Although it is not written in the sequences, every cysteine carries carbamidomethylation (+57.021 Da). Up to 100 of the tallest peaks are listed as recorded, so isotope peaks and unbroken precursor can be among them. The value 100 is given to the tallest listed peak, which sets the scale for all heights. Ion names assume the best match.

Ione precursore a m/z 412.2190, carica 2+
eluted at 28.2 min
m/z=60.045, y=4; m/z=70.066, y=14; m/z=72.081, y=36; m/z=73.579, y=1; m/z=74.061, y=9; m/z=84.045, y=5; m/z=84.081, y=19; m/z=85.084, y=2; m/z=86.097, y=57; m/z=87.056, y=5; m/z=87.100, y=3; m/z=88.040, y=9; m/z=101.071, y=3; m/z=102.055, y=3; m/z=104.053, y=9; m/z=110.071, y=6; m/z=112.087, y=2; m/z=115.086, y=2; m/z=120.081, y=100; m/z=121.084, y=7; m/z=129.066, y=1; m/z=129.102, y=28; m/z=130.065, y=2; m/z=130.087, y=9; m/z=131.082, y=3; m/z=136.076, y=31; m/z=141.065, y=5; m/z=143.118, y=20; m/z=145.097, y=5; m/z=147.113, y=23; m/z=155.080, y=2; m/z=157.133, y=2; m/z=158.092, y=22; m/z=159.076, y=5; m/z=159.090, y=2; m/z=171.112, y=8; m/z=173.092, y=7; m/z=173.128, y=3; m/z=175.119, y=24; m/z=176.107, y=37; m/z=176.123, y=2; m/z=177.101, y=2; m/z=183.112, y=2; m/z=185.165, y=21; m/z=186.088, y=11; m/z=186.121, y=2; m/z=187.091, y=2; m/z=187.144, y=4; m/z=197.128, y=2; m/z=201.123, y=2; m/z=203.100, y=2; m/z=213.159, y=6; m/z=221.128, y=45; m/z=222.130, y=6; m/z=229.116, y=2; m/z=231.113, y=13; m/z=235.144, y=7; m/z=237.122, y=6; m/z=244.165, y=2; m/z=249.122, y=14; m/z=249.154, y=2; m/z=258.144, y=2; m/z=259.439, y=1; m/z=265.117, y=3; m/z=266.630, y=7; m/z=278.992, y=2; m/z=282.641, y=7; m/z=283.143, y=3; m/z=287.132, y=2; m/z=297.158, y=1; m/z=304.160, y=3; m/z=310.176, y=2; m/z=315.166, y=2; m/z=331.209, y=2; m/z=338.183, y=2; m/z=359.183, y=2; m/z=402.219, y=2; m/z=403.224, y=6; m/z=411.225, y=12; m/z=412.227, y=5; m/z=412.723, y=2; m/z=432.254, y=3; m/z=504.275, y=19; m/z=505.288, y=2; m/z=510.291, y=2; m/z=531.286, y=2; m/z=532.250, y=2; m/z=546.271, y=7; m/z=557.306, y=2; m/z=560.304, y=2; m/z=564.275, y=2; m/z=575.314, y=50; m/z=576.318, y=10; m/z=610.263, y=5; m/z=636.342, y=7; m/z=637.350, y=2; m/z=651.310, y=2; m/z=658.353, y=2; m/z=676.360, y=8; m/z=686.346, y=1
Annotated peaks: y1 +R at 175.119; y2 +E at 304.160; y3 +V at 403.224; y4 +T at 504.275; y5 +A at 575.314; y6 +T at 676.360; b2 +FT at 249.122; y1-NH3 at 158.092; y2-NH3 at 287.132; y5-H2O at 557.306; y6-H2O at 658.353; b2-H2O at 231.113; a2 at 221.128; int TA-CO at 145.097; int TA-H2O at 155.080; int TA at 173.092; int TV-CO at 173.128; int TV-H2O at 183.112; int TV at 201.123; int VE at 229.116; immonium V at 72.081; immonium T at 74.061; immonium E-H2O at 84.045; immonium E at 102.055; immonium R-NH3 at 112.087; immonium F at 120.081; immonium F isotope at 121.084; y1 isotope at 176.123; a2 isotope at 222.130; y5 isotope at 576.318
Peptide: FTATVER
Match confidence: firm, 99%
PTMs: none
Elemental formula: C36H58N10O12
Theoretical neutral mass: 822.4236 Da
Explained intensity: 47%
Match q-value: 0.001
Measured neutral mass: 822.423 Da
Order not shown by the fragments: none

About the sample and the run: Protein cleavage by trypsin.